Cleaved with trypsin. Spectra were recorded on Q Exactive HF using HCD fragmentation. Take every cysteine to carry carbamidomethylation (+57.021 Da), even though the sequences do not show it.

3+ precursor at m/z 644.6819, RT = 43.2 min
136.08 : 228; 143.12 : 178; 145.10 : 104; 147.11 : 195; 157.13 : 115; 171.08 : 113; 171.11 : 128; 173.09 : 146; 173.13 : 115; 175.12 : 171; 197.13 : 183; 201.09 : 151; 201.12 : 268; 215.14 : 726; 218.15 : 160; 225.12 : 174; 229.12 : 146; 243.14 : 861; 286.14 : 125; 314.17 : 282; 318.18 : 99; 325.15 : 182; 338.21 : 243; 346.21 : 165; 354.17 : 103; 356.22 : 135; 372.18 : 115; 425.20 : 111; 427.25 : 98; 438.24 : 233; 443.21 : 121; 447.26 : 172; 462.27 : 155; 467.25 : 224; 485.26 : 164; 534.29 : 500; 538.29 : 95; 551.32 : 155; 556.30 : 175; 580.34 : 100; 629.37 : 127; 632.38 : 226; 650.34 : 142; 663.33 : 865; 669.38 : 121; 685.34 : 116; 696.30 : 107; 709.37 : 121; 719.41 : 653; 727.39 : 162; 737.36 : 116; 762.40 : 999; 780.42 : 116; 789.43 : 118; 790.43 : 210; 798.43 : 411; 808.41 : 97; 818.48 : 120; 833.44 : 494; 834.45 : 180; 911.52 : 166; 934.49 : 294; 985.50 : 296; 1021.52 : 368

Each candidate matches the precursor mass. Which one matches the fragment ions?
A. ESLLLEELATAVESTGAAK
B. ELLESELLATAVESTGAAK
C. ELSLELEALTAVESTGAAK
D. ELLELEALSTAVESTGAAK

Option D. Totals of matched b and y ions: 10 for A, 13 for B, 11 for C and 17 for D.

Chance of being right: 0.99
Annotated peaks:
| m/z | ion |
|---|---|
| 143.12 | internal AV-CO |
| 145.10 | y3 2+ |
| 147.11 | y1 |
| 171.11 | internal AV |
| 173.09 | internal TA |
| 201.09 | internal EA |
| 201.12 | y2-NH3 |
| 215.14 | a2 |
| 218.15 | y2 |
| 225.12 | b2-H2O |
| 229.12 | internal VE |
| 243.14 | b2 |
| 314.17 | internal LEA |
| 338.21 | b3-H2O |
| 346.21 | y4 |
| 354.17 | internal ELE-H2O |
| 356.22 | b3 |
| 372.18 | internal ELE |
| 427.25 | internal LEAL |
| 443.21 | internal ELEA |
| 447.26 | y5 |
| 467.25 | b4-H2O |
| 485.26 | b4 |
| 534.29 | y6 |
| 580.34 | b5-H2O |
| 663.33 | y7 |
| 727.39 | b6 |
| 762.40 | y8 |
| 780.42 | b7-H2O |
| 798.43 | b7 |
| 833.44 | y9 |
| 911.52 | b8 |
| 934.49 | y10 |
| 1021.52 | y11 |